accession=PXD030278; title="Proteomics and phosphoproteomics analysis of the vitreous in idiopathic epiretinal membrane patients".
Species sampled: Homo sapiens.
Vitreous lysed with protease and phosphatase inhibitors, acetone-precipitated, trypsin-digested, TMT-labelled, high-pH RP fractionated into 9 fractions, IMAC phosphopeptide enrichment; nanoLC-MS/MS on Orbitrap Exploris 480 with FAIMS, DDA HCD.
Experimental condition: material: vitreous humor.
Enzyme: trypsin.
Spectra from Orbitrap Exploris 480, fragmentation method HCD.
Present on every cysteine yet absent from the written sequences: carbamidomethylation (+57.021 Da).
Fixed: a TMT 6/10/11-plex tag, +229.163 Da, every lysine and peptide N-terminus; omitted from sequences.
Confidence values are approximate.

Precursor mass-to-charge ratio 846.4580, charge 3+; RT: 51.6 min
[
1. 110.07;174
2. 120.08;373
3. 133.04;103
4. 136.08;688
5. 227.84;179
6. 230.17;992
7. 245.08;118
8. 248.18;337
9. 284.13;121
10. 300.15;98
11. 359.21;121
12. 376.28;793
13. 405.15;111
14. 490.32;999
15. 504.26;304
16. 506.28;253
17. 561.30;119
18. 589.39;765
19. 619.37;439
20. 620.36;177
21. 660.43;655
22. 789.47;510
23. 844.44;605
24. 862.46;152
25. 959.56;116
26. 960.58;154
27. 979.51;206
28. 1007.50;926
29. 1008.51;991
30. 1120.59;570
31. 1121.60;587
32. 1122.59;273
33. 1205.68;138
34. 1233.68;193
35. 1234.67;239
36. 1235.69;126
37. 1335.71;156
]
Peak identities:
376.28: y1
490.32: y2
589.39: y3
660.43: y4
789.47: y5
359.21: b1
506.28: b2
619.37: b3
844.44: b5
1007.50: b6
1120.59: b7
1233.68: b8
979.51: a6
1205.68: a8
245.08: internal DE
300.15: internal EGL
120.08: Imm-F
136.08: Imm-Y
230.17: whole tag
1008.51: b6 isotope
1121.60: b7 isotope
1234.67: b8 isotope
Suggested sequence: EFLE[-18.0106]NYLLTDEGLEAVNK [0.85]; another sequence or form [0.15]
Calculated mass: 2536.3467 Da
Precursor error: +2.2 ppm
Intensity explained: 81%
Cleavages seen: 12 of 17
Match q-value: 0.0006
Protein: Maltose/maltodextrin-binding periplasmic protein (malE, P0AEX9)
Protein positions: 304-321
Protein's organism: Escherichia coli
Observed mass: 2536.352 Da